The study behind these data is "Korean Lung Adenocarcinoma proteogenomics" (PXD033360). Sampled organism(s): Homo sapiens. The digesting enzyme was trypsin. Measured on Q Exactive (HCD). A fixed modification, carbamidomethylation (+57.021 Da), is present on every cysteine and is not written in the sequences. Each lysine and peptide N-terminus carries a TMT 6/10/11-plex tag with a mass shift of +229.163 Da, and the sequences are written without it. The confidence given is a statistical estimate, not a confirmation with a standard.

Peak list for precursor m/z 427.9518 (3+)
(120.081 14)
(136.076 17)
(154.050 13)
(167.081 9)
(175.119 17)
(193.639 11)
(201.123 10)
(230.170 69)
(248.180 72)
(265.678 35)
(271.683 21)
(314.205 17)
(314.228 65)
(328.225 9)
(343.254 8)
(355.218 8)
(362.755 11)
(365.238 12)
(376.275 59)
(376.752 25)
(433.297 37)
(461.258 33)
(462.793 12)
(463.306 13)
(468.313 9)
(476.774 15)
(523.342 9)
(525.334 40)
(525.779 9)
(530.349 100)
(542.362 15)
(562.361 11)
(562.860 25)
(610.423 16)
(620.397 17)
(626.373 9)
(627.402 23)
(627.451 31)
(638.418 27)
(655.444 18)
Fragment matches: 376.275: y1 | 433.297: y2 | 530.349: y3 | 265.678: y3^2 | 627.402: y4 | 314.205: y4^2 | 193.639: b1^2 | 542.362: b3 | 271.683: b3^2 | 655.444: b4 | 328.225: b4^2 | 376.752: b5^2 | 468.313: b2-NH3 | 525.334: b3-NH3 | 638.418: b4-NH3 | 627.451: a4 | 230.170: intact tag
Plausible peptides: {"RVGLPPGK": "99%"}
Monoisotopic mass: 1280.8334 Da; Intensity explained: 56%; Cleavages seen: 6 of 7; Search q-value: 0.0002; Source protein: Nucleolar and coiled-body phosphoprotein 1 (NOLC1, Q14978); Protein positions: 111-118; Organism: Homo sapiens; Order not shown by the fragments: V2-G3